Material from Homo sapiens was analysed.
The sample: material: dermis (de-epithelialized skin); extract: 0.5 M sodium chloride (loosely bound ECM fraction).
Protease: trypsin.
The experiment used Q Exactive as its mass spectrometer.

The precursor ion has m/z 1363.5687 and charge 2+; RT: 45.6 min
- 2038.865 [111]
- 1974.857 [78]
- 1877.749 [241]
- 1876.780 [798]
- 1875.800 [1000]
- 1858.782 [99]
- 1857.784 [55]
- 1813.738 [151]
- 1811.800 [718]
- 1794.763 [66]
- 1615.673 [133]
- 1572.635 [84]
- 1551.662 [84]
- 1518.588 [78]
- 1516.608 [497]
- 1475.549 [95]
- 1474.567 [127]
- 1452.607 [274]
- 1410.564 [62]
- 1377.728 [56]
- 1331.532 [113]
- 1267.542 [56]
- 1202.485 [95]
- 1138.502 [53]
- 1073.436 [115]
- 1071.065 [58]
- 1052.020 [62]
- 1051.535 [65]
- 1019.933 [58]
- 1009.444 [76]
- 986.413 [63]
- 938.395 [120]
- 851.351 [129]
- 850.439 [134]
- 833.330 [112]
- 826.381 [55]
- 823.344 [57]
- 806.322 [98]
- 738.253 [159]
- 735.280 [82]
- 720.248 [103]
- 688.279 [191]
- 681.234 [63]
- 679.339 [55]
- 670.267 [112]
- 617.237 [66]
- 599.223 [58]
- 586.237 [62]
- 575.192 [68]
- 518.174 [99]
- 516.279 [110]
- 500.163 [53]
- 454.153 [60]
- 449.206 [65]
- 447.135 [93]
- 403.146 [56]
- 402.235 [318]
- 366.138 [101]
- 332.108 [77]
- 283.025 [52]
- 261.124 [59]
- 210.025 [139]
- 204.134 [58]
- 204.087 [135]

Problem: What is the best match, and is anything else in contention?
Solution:
  GIDSEDAYPYVGQEESC(+57.02)M(+15.99)YNPTGK [near certain]

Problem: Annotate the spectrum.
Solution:
1875.800 → y16
1811.800 → y16-64
1516.608 → y13
402.235 → y4
1452.607 → y13-64
688.279 → b7
1615.673 → y14
851.351 → b8
938.395 → y16(2+)
1073.436 → y9
1331.532 → y11
670.267 → b7-18
833.330 → b8-18
2038.865 → y17
516.279 → y5
1858.782 → y16-17
1202.485 → y10
447.135 → internal DSED
1974.857 → y17-64
332.108 → internal DSE
1009.444 → y9-64
617.237 → b6
986.413 → y8
261.124 → internal YP
204.134 → y2
599.223 → b6-18
1019.933 → y17(2+)
823.344 → a8
1267.542 → b12
403.146 → internal SEDA
1857.784 → y16-18
679.339 → y6
826.381 → y7

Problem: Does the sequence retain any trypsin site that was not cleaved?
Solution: Zero.

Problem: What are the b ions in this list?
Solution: b6, b7, b8 and b12.